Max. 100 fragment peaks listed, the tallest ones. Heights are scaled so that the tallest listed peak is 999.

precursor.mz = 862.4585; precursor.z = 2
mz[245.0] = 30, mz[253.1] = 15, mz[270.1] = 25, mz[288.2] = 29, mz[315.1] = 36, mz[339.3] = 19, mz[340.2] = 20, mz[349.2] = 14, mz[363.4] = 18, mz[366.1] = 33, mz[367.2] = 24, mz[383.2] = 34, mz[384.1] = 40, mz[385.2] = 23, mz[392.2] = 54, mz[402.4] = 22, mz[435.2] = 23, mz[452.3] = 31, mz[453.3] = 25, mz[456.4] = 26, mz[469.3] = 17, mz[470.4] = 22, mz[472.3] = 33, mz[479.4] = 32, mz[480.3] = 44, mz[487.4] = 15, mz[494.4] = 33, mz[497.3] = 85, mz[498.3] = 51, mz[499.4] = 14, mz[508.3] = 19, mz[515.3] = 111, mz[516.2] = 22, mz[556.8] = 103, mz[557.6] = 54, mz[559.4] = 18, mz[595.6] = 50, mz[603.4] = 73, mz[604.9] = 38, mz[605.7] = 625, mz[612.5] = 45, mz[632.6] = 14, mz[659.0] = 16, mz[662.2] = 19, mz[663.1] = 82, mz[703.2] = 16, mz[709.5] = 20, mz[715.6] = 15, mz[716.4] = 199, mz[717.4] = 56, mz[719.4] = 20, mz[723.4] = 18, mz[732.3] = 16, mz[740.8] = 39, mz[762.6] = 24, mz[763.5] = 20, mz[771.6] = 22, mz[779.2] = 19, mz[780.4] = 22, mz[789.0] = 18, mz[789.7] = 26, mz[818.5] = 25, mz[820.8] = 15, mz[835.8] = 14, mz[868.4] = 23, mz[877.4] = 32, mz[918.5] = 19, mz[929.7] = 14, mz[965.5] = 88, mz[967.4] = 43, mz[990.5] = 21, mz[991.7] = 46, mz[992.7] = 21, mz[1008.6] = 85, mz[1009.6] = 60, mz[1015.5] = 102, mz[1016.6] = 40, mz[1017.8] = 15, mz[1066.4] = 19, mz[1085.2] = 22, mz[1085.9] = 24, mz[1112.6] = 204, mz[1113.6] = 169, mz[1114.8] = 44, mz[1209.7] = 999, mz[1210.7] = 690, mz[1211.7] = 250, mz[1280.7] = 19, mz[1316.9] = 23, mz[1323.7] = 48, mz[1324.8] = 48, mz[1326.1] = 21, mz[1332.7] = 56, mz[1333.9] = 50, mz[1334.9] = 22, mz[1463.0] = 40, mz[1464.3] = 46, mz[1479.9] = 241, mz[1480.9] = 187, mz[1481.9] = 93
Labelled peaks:
y3: 392.2
y6: 716.4
y9: 1015.5
y10: 1112.6
y10^2+: 556.8
y11: 1209.7
y11^2+: 605.7
y12: 1323.7
y14^2+: 762.6
b3: 288.2
b5: 515.3
b9: 877.4
b10: 1008.6
b13: 1332.7
b14: 1479.9
b3-18: 270.1
b4-18: 383.2
b5-18: 497.3
b10-18: 990.5
b5 iso1: 516.2
y6 iso1: 717.4
b10 iso1: 1009.6
y9 iso1: 1016.6
y10 iso1: 1113.6
y11 iso1: 1210.7
y12 iso1: 1324.8
b13 iso1: 1333.9
b14 iso1: 1480.9
Likeliest peptide: SLSLNPPPAMPKVFPE, probability 99%
Mods: none; Calculated mass: 1722.9015 Da; Precursor error: +0.6 ppm; Bond coverage: 10 of 15; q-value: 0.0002; Source protein: Protein app1 (app1, Q9P7E8); Position in protein: 479-494; Protein's organism: Schizosaccharomyces pombe; Neutral mass: 1722.902 Da; Order not fixed by the main ion series: S1-L2, P8-A9, P11-V13, P15-E16

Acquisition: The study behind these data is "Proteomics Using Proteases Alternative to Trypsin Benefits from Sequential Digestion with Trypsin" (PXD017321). The sample is from Schizosaccharomyces pombe OY26. The sample: strain: oy26; material: whole cell lysate; extract: in-gel digest with GluC. Protease: Glu-C. The fragmentation method was CID, and the measurements were made on LTQ Orbitrap Elite. MS2 resolution: low (0.5 m/z tolerance).